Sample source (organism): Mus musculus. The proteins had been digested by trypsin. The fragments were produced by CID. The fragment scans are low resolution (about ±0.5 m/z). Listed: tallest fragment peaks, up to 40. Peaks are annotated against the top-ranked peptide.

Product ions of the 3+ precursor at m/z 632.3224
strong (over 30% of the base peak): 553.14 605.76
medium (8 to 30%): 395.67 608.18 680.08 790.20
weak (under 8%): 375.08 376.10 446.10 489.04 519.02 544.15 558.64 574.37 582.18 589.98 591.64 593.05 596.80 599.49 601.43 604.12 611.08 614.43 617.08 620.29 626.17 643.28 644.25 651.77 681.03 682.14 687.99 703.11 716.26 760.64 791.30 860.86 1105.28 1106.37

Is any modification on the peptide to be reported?
Yes. Present: a TMT 6/10/11-plex tag on the N-terminus and carbamidomethylation on C3.

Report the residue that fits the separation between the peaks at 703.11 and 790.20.
Spacing 87.09 -> serine (S), residue mass 87.03.

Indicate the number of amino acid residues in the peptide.
Residues: 15.

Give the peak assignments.
y4 446.10 | y5 593.05 | y6 680.08 | y10 1105.28 | y10²⁺ 553.14 | y11²⁺ 596.80 | b3 589.98 | b4 703.11 | b5 790.20 | b5²⁺ 395.67 | b8²⁺ 558.64 | b9²⁺ 608.18 | b10²⁺ 651.77 | b12²⁺ 760.64 | b11-H2O²⁺ 716.26 | p-H2O³⁺ 626.17 | y6 M+1 681.03 | b5 M+1 791.30 | y10 M+1 1106.37

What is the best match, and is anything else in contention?
(+229.16)-VTC(+57.02)ISPNDVSFAEAR
How sure: near certain
Alternative assignments: none